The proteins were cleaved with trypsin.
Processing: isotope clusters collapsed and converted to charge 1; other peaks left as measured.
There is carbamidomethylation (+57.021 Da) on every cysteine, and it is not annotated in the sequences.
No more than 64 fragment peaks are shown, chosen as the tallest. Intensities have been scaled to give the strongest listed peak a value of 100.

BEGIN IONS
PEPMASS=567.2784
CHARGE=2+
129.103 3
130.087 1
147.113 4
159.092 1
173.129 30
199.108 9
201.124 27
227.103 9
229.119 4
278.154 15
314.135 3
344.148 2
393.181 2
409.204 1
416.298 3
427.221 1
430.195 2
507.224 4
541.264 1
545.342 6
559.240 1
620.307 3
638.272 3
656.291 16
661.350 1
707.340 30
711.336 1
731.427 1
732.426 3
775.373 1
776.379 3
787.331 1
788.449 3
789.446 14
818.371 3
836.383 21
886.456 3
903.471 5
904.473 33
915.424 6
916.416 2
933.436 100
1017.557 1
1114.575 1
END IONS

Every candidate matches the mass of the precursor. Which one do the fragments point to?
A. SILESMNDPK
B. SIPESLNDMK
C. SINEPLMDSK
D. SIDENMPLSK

B = SIPESLNDMK.

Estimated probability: 99%
Fragment assignments: 129.103 y1-H2O | 130.087 y1-NH3 | 147.113 y1 | 173.129 a2 | 199.108 int PE-CO | 201.124 b2 | 227.103 int PE | 278.154 y2 | 314.135 int PES | 393.181 y3 | 409.204 b4-H2O | 427.221 b4 | 430.195 int SLND | 507.224 y4 | 541.264 int PESLN | 620.307 y5 | 656.291 int PESLND | 707.340 y6 | 818.371 y7-H2O | 836.383 y7 | 915.424 y8-H2O | 916.416 y8-NH3 | 933.436 y8